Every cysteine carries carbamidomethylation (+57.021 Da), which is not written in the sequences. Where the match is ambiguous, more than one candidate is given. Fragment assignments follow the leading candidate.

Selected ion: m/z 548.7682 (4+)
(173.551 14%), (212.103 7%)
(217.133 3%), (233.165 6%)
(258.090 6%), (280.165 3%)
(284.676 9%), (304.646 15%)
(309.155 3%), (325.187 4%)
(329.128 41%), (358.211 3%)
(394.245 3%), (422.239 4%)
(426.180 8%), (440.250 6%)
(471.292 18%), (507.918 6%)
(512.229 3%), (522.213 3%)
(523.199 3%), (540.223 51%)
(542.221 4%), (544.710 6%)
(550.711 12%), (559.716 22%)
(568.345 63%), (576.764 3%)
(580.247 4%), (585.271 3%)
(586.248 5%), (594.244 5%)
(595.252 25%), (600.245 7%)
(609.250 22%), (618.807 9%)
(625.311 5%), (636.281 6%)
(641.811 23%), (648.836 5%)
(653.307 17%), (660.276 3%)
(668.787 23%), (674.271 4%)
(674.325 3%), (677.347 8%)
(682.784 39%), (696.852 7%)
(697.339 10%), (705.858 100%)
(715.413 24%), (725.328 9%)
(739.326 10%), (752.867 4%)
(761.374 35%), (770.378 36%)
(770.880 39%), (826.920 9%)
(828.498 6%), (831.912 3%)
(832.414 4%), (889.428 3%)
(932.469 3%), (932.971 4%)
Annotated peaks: -
Possible sequences: no confident match

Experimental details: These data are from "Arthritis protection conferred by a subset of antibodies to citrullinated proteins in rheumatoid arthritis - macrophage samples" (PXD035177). This one is from Mus musculus. Recorded for this sample: material: macrophage protein extract; treatment: LPS stimulation overnight; dose: 500 ng/ml LPS; extract: immunoprecipitation with biotinylated monoclonal antibody. Proteins were digested with trypsin. Fragmentation was carried out by HCD, with Orbitrap Fusion Lumos as the instrument.